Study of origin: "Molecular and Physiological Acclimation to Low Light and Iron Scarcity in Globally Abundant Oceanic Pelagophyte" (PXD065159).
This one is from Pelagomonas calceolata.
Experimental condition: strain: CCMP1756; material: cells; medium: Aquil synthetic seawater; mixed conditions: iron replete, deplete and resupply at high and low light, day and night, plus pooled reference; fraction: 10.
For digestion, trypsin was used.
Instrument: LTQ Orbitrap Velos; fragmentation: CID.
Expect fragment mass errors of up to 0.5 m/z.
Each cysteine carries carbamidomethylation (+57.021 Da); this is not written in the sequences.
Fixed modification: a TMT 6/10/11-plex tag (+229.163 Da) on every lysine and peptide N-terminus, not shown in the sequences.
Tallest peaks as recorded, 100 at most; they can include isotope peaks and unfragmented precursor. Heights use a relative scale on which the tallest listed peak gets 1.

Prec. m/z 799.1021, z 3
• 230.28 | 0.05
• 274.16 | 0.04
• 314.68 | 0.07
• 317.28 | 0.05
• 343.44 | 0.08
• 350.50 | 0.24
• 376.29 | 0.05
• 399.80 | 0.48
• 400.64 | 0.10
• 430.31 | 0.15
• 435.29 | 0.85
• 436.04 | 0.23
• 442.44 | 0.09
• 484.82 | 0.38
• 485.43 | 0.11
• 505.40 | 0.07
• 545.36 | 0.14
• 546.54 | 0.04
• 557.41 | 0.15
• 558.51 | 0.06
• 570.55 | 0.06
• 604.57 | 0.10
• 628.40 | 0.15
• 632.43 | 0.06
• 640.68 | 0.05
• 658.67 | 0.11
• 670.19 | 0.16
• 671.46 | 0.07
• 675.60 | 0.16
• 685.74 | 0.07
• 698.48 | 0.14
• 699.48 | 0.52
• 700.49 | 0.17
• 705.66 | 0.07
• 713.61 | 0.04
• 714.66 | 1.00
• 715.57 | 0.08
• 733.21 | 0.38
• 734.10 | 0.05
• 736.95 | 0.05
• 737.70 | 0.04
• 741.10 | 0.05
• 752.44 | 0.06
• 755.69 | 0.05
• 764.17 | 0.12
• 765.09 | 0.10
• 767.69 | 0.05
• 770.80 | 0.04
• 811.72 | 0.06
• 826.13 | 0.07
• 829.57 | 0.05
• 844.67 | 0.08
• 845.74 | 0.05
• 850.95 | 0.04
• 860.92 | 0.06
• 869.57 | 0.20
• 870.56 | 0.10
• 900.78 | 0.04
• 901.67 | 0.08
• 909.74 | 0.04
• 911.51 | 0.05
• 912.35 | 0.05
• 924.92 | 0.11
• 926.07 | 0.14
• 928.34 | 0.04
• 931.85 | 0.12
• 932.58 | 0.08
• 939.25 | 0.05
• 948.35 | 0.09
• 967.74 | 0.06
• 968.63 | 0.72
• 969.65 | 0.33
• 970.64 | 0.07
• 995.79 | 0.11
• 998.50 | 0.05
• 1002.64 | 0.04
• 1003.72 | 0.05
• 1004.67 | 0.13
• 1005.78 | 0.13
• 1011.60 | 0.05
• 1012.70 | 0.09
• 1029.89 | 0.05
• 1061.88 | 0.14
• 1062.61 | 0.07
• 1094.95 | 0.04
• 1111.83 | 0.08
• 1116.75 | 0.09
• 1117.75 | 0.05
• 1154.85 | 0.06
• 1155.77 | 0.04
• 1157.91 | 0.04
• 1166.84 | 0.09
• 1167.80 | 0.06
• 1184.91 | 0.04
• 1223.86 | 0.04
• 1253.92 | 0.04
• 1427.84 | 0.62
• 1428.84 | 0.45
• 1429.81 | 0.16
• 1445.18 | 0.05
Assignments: {"274.16": "y2", "350.50": "b6^2", "399.80": "b7^2", "430.31": "y4", "435.29": "b8^2", "484.82": "b9^2", "545.36": "y5", "546.54": "y5+i", "557.41": "b4", "558.51": "b4+i", "628.40": "b5", "671.46": "a6", "699.48": "b6", "700.49": "b6+i", "714.66": "y13^2", "733.21": "b14^2", "764.17": "y14^2", "844.67": "y7", "845.74": "y7+i", "869.57": "b8", "870.56": "b8+i", "926.07": "b17^2", "968.63": "b9", "969.65": "b9+i", "1002.64": "y9", "1012.70": "y20^2", "1061.88": "b20^2", "1116.75": "y10", "1117.75": "y10+i", "1427.84": "y13", "1428.84": "y13+i"}
Best match: AAANAAVAVPDVNASWLDGVVR
Match confidence: 99%
Lower-ranked matches: none in contention
Bond coverage: 14 of 21 | Neutral mass: 2394.284 Da | Residues whose order the peaks leave open: A1-A2, A3-N4, P10-V12, W16-L17, G19-V20, V21-R22